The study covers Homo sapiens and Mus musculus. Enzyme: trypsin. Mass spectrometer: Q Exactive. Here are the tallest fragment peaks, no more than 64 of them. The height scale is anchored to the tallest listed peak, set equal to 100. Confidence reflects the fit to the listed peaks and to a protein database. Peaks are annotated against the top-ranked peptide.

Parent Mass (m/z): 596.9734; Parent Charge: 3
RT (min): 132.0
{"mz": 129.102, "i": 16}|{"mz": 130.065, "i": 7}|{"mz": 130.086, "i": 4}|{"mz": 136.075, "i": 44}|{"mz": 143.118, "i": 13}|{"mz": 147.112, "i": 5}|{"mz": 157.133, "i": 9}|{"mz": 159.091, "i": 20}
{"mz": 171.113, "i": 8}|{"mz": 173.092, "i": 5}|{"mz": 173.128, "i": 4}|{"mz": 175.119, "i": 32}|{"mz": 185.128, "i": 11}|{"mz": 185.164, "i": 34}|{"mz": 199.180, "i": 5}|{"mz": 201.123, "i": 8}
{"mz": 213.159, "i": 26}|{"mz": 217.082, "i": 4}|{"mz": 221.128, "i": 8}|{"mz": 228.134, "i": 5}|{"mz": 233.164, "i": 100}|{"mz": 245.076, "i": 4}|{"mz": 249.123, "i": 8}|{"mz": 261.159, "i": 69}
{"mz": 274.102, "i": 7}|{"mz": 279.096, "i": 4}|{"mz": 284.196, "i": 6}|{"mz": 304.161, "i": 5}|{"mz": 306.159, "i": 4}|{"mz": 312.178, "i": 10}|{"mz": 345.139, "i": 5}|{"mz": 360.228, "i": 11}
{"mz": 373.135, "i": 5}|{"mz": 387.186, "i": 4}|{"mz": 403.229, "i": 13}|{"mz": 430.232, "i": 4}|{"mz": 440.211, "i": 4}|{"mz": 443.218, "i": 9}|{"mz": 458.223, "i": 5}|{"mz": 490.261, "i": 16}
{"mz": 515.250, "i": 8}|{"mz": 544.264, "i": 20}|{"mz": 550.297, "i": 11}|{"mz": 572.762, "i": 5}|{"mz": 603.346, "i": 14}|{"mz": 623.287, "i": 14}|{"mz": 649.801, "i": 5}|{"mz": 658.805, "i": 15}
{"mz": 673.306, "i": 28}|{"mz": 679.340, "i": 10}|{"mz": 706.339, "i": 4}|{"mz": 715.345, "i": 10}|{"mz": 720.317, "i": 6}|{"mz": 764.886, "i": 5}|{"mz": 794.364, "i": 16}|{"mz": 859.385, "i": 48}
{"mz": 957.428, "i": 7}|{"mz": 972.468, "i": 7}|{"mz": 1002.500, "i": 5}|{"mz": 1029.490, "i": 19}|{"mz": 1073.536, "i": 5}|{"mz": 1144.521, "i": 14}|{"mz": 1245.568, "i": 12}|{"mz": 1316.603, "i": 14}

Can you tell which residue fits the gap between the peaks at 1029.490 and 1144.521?
The gap amounts to 115.031; the matching residue is aspartate (D) at residue mass 115.027.

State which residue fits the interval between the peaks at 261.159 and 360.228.
A residue mass of 99.068, that of valine (V), matches the observed gap of 99.069.

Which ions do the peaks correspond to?
175.119 -> y1 +R | 312.178 -> y2 +H | 443.218 -> y3 +M | 544.264 -> y4 +T | 673.306 -> y5 +E | 859.385 -> y6 +W | 972.468 -> y7 +L | 1029.490 -> y8 +G | 515.250 -> y8²⁺ | 1144.521 -> y9 +D | 572.762 -> y9²⁺ | 1245.568 -> y10 +T | 623.287 -> y10²⁺ | 1316.603 -> y11 +A | 658.805 -> y11²⁺ | 715.345 -> y12²⁺ +L | 764.886 -> y13²⁺ +V | 261.159 -> b2 +FL | 360.228 -> b3 +V | 649.801 -> y11-H2O²⁺ | 706.339 -> y12-H2O²⁺ | 233.164 -> a2 | 143.118 -> internal GL-CO | 157.133 -> internal LA-CO | 171.113 -> internal GL | 173.092 -> internal AT | 185.128 -> internal LA | 185.164 -> internal LV-CO | 213.159 -> internal LV | 217.082 -> internal TD | 274.102 -> internal TDG | 284.196 -> internal VLA | 345.139 -> internal ATDG | 387.186 -> internal TDGL | 159.091 -> imm. W

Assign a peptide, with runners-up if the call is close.
* FLVLATDGLWETMHR [99%]

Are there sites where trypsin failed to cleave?
None were missed.

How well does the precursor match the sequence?
The error is -2.5 ppm relative to the theoretical m/z of 596.9749.